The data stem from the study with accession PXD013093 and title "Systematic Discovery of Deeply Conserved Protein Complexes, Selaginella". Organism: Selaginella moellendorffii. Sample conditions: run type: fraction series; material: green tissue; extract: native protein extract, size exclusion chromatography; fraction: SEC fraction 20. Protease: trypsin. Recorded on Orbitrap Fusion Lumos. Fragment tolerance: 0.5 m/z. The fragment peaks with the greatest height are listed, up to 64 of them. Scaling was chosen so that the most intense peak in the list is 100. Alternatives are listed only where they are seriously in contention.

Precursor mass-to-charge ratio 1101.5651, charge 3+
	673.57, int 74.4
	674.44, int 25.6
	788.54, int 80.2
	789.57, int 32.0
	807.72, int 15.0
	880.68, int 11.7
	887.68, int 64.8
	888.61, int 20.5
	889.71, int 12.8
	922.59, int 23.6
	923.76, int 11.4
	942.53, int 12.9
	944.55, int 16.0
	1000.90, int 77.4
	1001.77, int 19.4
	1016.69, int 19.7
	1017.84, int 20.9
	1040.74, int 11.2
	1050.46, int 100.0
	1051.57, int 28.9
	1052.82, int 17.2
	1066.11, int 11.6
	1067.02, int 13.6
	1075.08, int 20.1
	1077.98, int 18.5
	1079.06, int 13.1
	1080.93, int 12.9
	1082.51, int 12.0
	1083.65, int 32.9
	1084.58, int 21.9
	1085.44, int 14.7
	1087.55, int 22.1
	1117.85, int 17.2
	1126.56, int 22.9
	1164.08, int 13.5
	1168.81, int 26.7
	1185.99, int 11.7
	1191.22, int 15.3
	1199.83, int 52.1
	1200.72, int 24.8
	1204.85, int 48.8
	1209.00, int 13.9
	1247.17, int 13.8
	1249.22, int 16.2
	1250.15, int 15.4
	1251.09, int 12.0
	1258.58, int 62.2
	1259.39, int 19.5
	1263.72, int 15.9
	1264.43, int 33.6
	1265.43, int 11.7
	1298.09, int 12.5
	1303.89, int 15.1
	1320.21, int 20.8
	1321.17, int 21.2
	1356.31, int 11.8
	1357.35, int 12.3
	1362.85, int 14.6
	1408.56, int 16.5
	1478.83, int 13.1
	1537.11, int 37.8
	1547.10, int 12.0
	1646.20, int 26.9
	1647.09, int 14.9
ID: GLDFFVQDPLGEDIVLQLVSTEVDPSSGLGR
Reliability: 90%
Close rivals: -
Calculated monoisotopic mass: 3301.6718 Da
Precursor mass error: +0.5 ppm
Matched intensity: 49%
Observed mass: 3301.673 Da
Residues whose order the peaks leave open: G1-Q7, P9-L18, P25-R31
Marked peaks:
673.57	y7
788.54	y8 +D
887.68	y9 +V
1016.69	y10 +E
1117.85	y11 +T
1204.85	y12 +S
1303.89	y13 +V
1191.22	y23(2+)
807.72	b7
922.59	b8 +D
1000.90	b18(2+)
1050.46	b19(2+) +V
1209.00	b22(2+) +STE
1258.58	b23(2+) +V
1199.83	b22-H2O(2+)
674.44	y7 13C
789.57	y8 13C
888.61	y9 13C
923.76	b8 13C